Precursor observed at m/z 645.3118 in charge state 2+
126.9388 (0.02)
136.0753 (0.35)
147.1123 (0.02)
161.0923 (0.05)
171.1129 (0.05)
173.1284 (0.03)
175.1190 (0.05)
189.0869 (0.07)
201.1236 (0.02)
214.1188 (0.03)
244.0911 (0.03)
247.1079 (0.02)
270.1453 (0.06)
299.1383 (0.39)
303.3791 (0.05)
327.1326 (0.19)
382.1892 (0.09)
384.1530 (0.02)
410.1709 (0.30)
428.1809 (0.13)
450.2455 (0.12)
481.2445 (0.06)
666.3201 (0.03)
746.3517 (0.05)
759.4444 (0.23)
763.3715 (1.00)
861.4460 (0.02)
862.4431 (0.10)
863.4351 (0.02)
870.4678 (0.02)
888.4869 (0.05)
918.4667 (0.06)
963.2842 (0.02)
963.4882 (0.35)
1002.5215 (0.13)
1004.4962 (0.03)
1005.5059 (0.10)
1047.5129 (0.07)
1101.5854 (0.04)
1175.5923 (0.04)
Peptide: YYTVPTDQFR
Conf.: confident
Modified residues: none; Elemental formula: C60H84N14O18; Theoretical neutral mass: 1288.6088 Da; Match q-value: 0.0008; Protein match: phosphoenolpyruvate mutase (3, A0A2B4SAQ4); Location: 249-258; Organism: Stylophora pistillata; Measured neutral mass: 1288.609 Da
Peak annotations: y6 at 763.3715, a2 at 299.1383, y8 at 963.4882, imm. Y at 136.0753, b3-H2O at 410.1709, b2 at 327.1326, b3 at 428.1809, y3 at 450.2455, y7 at 862.4431, y6 2+ at 382.1892, y1 at 175.1190, y6-NH3 at 746.3517, int TV-CO at 173.1284, int DQ at 244.0911, y5 at 666.3201, int TV at 201.1236

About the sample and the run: The analysed material came from Stylophora pistillata. Proteolysis was carried out with trypsin. Fragmentation by HCD.